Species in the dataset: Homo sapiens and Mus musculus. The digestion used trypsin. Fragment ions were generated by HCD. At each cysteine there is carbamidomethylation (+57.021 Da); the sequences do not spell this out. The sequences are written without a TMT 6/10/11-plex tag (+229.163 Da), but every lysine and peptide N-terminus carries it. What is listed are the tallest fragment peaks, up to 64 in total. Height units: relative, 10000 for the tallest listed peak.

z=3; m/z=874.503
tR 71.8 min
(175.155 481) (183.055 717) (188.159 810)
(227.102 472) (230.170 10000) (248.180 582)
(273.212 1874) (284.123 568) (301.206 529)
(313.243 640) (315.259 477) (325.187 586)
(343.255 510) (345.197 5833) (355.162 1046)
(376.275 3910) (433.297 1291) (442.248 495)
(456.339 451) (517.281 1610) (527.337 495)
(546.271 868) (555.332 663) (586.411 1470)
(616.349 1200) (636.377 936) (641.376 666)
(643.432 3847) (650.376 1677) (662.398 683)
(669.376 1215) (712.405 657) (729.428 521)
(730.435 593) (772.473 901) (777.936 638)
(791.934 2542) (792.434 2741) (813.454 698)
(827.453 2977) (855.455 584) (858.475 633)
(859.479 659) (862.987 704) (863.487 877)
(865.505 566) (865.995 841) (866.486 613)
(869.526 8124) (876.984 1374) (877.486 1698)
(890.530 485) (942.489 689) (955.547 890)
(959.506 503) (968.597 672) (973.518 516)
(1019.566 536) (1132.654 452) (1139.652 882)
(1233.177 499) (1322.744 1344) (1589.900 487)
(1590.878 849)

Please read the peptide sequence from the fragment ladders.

The precursor's neutral mass is 2620.487 Da, given m/z 874.503 and charge 3+.

With water plus a proton (19.018) as the starting point, the y ladder from the C-terminus reads:
y1 376.275: +357.257 = K(+229.16)
y3 586.411: +210.136 = a gap (could be L/I + P, in either order)
y4 643.432: +57.021 = G
y5 772.473: +129.041 = E
y6 869.526: +97.053 = P
y7 968.597: +99.071 = V
y? 1322.744: +354.147 = residues left unassigned
Delta mass, final y ion to intact peptide (MH+): 1298.75 = residues left unassigned

Series: b; read from: N-terminus; start: a proton (1.007):
b1 345.197: +344.190 = D with the terminal +229.16
b2 442.248: +97.051 = P
b3 555.332: +113.084 = L/I
b4 669.376: +114.044 = N
b5 855.455: +186.079 = W
b6 942.489: +87.034 = S

Given the precursor mass, the b ion at 942.489 and the y ion at 1322.744 break bonds that are 357.27 apart: K(+229.16)

Result: DPLNWSK<354.147>VPEG<210.136>K, incomplete where a mass is shown. L stands for leucine or isoleucine, which have the same mass.

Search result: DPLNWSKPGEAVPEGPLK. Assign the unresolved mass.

354.147 = PGEA (calculated 354.154)
210.136 = PL (calculated 210.137)
The whole peptide comes to 2620.483 Da, against 2620.487 measured.

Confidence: 0.99
Fragment annotation:
227.102 int. PE
230.170 whole tag
284.123 int. PGE
325.187 int. PLN
345.197 b_1+
355.162 int. PGEA
376.275 y_1+
442.248 b_2+
527.337 a_3+
555.332 b_3+
586.411 y_3+
641.376 b_7-H2O++
643.432 y_4+
650.376 b_7++
669.376 b_4+
772.473 y_5+
791.934 b_10++
792.434 b_10++ isotope
827.453 b_11++
855.455 b_5+
869.526 y_6+
876.984 b_12++
877.486 b_12++ isotope
942.489 b_6+
968.597 y_7+
1322.744 y_11+
Looks chimeric with: ASEVLENLTQGK (2+), giving y_2+ 433.297, b_3+ 517.281, b_4+ 616.349, y_4+ 662.398, b_5+ 729.428, b_6+ 858.475